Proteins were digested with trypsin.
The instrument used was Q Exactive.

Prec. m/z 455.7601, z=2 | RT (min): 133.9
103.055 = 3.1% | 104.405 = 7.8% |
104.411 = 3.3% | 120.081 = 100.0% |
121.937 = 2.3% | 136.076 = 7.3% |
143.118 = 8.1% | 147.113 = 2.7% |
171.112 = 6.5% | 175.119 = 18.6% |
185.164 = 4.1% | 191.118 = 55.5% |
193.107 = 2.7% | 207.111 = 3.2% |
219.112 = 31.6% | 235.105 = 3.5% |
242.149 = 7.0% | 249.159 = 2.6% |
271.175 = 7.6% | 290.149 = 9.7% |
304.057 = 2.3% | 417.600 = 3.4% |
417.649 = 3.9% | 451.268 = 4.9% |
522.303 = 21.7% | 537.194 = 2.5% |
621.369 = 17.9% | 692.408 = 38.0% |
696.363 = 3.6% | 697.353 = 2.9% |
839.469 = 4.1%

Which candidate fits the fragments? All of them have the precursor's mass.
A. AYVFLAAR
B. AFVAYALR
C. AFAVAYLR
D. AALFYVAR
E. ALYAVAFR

AFAVAYLR, candidate C. Matches among the b and y ions: 3 for A, 5 for B, 8 for C, 2 for D and 2 for E.

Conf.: very strong
Identified fragments:
120.081: imm F
191.118: a2
692.408: y6
219.112: b2
522.303: y4
175.119: y1
621.369: y5
290.149: b3
143.118: int. AV-CO
271.175: y2-NH3
136.076: imm Y
242.149: int. AVA
171.112: int. AV
451.268: y3
839.469: y7
235.105: int. AY
207.111: int. AY-CO